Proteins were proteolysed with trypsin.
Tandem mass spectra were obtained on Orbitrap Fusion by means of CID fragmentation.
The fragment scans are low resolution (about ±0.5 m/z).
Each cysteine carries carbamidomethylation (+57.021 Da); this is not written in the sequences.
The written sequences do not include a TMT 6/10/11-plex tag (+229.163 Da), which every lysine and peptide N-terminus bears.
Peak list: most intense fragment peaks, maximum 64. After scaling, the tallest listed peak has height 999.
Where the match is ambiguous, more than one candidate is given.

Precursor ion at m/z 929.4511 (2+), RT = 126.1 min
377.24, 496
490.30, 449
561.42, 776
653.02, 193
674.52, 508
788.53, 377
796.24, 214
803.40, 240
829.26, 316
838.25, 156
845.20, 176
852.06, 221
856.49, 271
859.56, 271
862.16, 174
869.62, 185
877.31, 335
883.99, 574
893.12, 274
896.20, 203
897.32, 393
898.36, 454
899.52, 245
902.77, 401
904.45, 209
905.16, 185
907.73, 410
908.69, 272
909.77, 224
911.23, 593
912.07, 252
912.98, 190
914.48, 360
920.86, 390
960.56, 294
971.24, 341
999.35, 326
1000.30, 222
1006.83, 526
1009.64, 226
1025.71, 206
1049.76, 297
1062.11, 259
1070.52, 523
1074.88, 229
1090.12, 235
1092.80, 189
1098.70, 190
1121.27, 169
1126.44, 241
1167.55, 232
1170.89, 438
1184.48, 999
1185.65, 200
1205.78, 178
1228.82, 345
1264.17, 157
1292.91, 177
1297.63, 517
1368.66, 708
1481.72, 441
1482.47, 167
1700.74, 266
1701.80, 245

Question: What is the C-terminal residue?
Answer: Arginine, i.e. R.

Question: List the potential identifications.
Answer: FLAINATNMSCACR (confident, 99%)

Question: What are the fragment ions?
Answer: 898.36 y7; 999.35 y8; 1070.52 y9; 1184.48 y10; 1297.63 y11; 1368.66 y12; 1481.72 y13; 377.24 b1; 490.30 b2; 561.42 b3; 674.52 b4; 788.53 b5; 859.56 b6; 960.56 b7; 1205.78 b9; 1167.55 y10-NH3; 920.86 p-H2O++; 899.52 y7 13C; 1000.30 y8 13C; 1185.65 y10 13C

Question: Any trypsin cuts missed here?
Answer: The peptide contains none.

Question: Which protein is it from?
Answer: Ceramide kinase (CERK, Q8TCT0), residues 388 to 401.

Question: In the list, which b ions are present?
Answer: b1, b2, b3, b4, b5, b6, b7 and b9.

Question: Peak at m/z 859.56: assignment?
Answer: The peak at m/z 859.56 is assigned to b6, which represents the first 6 residues (FLAINA), charge 1+.